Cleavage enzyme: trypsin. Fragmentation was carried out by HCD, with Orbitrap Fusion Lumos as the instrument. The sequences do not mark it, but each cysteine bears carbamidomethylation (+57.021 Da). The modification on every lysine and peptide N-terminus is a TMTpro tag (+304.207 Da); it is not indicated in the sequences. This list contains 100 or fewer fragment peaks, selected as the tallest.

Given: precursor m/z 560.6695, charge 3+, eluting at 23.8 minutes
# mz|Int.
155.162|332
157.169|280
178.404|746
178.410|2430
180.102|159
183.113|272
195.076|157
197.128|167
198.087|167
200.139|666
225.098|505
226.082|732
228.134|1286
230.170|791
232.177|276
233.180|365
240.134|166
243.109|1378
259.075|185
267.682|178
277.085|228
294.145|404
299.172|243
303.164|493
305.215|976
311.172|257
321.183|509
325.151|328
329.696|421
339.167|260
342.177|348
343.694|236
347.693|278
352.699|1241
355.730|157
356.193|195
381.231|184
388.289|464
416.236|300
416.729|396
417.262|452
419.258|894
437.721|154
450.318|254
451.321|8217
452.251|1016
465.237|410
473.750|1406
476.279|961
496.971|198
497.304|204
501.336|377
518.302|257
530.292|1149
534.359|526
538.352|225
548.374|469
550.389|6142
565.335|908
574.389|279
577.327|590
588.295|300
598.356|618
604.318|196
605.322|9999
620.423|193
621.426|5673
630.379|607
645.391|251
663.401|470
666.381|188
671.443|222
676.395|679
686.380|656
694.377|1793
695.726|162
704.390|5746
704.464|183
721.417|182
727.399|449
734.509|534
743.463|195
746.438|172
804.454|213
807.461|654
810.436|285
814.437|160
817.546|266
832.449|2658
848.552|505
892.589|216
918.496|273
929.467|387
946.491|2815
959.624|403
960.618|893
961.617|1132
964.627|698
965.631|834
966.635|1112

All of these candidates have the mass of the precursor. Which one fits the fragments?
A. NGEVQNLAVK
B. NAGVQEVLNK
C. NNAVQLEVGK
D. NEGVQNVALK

A fits best.

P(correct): 0.99
Ions assigned:
| m/z | ion |
|---|---|
| 605.322 | b3 |
| 451.321 | y1 |
| 550.389 | y2 |
| 704.390 | b4 |
| 621.426 | y3 |
| 946.491 | b6 |
| 832.449 | b5 |
| 243.109 | int. QN |
| 228.134 | int. VQ |
| 305.215 | tag ion |
| 476.279 | b2 |
| 419.258 | b1 |
| 676.395 | a4 |
| 200.139 | int. VQ-CO |
| 686.380 | b4-H2O |
| 577.327 | a3 |
| 734.509 | y4 |
| 848.552 | y5 |
| 929.467 | b6-NH3 |
| 342.177 | int. VQN |
| 588.295 | b3-NH3 |
| 918.496 | a6 |
| 299.172 | int. NLA |
| 804.454 | a5 |
| 356.193 | int. QNL |
| 814.437 | b5-H2O |